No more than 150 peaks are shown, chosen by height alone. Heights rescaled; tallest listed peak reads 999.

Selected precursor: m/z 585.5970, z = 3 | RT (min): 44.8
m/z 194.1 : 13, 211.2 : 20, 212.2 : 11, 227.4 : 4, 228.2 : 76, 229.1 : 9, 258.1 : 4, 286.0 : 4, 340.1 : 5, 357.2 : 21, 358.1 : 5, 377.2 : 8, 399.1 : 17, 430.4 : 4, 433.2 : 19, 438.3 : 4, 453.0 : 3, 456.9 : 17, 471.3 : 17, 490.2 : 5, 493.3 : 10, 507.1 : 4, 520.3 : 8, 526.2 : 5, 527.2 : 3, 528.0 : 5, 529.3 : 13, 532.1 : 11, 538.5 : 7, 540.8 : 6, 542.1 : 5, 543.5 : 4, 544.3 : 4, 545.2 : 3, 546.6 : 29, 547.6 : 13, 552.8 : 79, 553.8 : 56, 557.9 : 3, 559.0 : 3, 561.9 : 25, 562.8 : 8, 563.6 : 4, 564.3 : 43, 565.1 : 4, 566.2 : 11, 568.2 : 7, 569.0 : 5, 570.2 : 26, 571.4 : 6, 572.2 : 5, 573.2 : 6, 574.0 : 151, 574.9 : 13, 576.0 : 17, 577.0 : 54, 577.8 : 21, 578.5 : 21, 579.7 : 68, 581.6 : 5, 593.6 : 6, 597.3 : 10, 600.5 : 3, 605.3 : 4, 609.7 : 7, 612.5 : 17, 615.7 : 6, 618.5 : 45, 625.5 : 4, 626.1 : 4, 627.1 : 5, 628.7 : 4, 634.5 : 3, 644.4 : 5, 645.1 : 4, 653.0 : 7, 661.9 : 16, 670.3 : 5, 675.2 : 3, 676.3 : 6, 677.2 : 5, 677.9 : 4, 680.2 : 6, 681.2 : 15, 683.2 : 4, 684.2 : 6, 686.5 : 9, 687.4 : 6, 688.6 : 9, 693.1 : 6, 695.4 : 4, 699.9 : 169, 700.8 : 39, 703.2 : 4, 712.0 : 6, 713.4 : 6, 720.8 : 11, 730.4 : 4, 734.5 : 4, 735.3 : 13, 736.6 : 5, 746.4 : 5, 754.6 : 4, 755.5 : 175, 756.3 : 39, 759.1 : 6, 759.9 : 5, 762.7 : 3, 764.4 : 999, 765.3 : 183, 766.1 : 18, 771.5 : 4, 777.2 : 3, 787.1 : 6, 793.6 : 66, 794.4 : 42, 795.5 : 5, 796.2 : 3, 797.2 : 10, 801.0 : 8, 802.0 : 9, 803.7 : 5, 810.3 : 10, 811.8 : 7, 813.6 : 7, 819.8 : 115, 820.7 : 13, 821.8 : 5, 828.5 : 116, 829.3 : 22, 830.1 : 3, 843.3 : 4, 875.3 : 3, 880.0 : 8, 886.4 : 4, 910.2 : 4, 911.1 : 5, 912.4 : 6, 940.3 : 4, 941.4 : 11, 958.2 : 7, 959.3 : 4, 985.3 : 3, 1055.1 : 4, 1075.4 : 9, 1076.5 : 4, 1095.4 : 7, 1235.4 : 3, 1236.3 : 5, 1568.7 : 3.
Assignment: VQEYC[Carbamidomethyl]YDNIHFMK[Label:13C(6)15N(2)] (0.99)
Monoisotopic mass: 1753.7684 Da | From protein: eIF5-mimic protein 1 (BZW2, Q9Y6E2) | Residues: 346-358 | Organism: Homo sapiens | Observed mass: 1753.769 Da | Order taken from the database: C5-I9, H10-K13
Peak assignments: 570.2 = y4; 618.5 = y9(2+); 699.9 = y10(2+); 764.4 = y11(2+); 828.5 = y12(2+); 552.8 = y12(3+); 228.2 = b2; 357.2 = b3; 755.5 = y11-H2O(2+); 819.8 = y12-NH3(2+) or y12-H2O(2+); 579.7 = p-H2O(3+); 358.1 = b3 isotope

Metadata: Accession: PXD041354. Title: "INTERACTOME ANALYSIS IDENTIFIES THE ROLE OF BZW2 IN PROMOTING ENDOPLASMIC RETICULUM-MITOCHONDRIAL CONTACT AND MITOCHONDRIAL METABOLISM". Derived from Homo sapiens. Digestion enzyme: trypsin. MS instrument: Orbitrap Fusion | fragmentation: CID. MS2 resolution: low (0.5 m/z tolerance).